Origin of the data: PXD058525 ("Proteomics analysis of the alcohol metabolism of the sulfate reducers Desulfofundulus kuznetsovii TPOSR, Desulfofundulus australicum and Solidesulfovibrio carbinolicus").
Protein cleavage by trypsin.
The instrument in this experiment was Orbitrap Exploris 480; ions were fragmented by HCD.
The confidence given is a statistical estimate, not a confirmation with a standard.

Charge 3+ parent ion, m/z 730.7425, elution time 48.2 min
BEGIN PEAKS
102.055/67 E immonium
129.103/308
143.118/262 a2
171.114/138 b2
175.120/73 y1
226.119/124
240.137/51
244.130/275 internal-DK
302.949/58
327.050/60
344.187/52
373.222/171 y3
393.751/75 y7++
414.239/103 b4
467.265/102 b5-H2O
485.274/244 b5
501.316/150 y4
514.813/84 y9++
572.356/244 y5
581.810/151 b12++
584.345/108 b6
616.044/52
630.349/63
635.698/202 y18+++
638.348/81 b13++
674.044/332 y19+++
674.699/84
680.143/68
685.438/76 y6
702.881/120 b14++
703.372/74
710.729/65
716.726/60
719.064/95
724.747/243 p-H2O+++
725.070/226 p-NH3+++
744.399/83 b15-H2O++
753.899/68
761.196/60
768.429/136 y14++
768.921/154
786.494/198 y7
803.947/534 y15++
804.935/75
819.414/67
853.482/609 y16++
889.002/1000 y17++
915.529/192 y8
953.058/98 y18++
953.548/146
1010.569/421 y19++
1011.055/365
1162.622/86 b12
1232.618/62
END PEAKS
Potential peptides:
  GIDKAVASVVAELETLAKPTR with a sodium ion in place of a proton (+21.982 Da); the site is not settled [0.90]
Protein: Chaperonin GroEL (groL, A0A4V0YRB5)
Protein positions: 119-139